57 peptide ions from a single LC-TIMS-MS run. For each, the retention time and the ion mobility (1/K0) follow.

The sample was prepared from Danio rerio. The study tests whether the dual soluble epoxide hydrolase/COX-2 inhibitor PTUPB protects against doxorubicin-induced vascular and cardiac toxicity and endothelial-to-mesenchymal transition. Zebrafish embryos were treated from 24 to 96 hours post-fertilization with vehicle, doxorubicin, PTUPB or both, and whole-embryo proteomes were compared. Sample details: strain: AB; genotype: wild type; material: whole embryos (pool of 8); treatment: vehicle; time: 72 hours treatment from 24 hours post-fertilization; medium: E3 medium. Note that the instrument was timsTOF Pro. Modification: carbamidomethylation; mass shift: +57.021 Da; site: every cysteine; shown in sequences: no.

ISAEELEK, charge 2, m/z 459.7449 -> 1/K0 0.786, RT 52.2 min
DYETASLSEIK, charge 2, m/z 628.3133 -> 1/K0 0.910, RT 53.1 min
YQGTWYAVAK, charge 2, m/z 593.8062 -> 1/K0 0.852, RT 64.6 min
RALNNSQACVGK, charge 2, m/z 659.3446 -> 1/K0 0.903, RT 18.5 min
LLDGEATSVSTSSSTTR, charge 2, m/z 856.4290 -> 1/K0 1.055, RT 51.9 min
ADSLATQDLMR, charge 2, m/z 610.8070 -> 1/K0 0.907, RT 59.7 min
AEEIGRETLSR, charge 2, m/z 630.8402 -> 1/K0 0.914, RT 67.3 min
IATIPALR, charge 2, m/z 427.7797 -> 1/K0 0.756, RT 67.1 min
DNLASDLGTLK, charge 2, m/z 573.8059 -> 1/K0 0.866, RT 60.6 min
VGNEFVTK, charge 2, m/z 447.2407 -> 1/K0 0.738, RT 52.6 min
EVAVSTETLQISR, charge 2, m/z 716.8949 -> 1/K0 0.951, RT 57.7 min
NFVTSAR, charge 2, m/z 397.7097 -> 1/K0 0.735, RT 23.0 min
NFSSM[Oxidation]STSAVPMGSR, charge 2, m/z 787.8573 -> 1/K0 0.970, RT 52.3 min
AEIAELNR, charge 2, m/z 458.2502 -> 1/K0 0.787, RT 52.7 min
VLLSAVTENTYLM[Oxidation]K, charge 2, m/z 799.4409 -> 1/K0 1.083, RT 67.0 min
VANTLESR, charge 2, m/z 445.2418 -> 1/K0 0.757, RT 19.6 min
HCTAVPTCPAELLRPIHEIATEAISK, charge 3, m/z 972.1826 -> 1/K0 1.044, RT 70.0 min
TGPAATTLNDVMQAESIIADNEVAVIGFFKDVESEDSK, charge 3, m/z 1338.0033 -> 1/K0 1.208, RT 69.1 min
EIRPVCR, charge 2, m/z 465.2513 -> 1/K0 0.784, RT 19.2 min
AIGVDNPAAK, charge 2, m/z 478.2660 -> 1/K0 0.792, RT 52.0 min
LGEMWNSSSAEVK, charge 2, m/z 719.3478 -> 1/K0 0.960, RT 62.9 min
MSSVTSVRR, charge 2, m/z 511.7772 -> 1/K0 0.818, RT 19.9 min
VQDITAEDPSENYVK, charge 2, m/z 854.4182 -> 1/K0 1.026, RT 51.8 min
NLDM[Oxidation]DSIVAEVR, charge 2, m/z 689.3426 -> 1/K0 0.921, RT 61.9 min
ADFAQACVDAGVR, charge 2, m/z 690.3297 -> 1/K0 0.929, RT 53.3 min
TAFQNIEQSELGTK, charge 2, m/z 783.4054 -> 1/K0 1.001, RT 59.8 min
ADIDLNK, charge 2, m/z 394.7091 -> 1/K0 0.705, RT 23.4 min
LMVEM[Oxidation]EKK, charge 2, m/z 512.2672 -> 1/K0 0.825, RT 20.1 min
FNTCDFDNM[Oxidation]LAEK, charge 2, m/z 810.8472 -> 1/K0 0.989, RT 57.5 min
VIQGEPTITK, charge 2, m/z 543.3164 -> 1/K0 0.833, RT 52.1 min
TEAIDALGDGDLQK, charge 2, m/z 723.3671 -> 1/K0 0.975, RT 56.3 min
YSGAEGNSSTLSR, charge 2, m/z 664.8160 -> 1/K0 0.900, RT 49.6 min
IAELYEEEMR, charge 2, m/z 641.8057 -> 1/K0 0.906, RT 62.6 min
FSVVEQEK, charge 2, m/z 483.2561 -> 1/K0 0.810, RT 53.2 min
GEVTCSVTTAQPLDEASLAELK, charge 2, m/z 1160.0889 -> 1/K0 1.225, RT 64.7 min
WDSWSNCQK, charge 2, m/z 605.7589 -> 1/K0 0.863, RT 54.5 min
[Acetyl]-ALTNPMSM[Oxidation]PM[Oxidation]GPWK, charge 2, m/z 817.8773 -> 1/K0 1.019, RT 53.6 min
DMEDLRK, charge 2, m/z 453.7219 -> 1/K0 0.768, RT 20.6 min
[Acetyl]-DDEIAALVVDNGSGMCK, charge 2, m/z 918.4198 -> 1/K0 1.150, RT 57.2 min
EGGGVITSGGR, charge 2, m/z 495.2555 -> 1/K0 0.779, RT 20.6 min
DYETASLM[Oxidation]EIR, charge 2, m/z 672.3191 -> 1/K0 0.920, RT 53.4 min
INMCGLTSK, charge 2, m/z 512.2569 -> 1/K0 0.828, RT 57.6 min
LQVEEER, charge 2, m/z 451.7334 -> 1/K0 0.772, RT 21.4 min
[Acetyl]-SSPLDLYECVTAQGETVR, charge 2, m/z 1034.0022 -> 1/K0 1.202, RT 59.8 min
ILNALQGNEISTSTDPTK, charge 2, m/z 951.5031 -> 1/K0 1.112, RT 59.6 min
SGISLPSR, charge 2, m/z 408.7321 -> 1/K0 0.737, RT 55.5 min
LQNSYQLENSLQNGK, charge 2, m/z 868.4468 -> 1/K0 1.052, RT 52.9 min
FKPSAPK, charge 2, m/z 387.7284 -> 1/K0 0.726, RT 19.3 min
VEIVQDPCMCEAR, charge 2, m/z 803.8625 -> 1/K0 1.003, RT 54.0 min
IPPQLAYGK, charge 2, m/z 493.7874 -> 1/K0 0.806, RT 58.6 min
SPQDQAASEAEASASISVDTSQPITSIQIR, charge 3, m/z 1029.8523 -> 1/K0 1.204, RT 61.5 min
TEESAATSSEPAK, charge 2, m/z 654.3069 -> 1/K0 0.875, RT 17.6 min
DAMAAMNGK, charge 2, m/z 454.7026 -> 1/K0 0.749, RT 22.3 min
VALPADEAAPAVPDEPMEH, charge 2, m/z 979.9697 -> 1/K0 1.089, RT 57.4 min
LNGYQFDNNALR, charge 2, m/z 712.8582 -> 1/K0 0.951, RT 61.2 min
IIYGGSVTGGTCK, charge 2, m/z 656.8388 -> 1/K0 0.892, RT 52.9 min
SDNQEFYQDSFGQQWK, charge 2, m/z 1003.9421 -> 1/K0 1.107, RT 61.9 min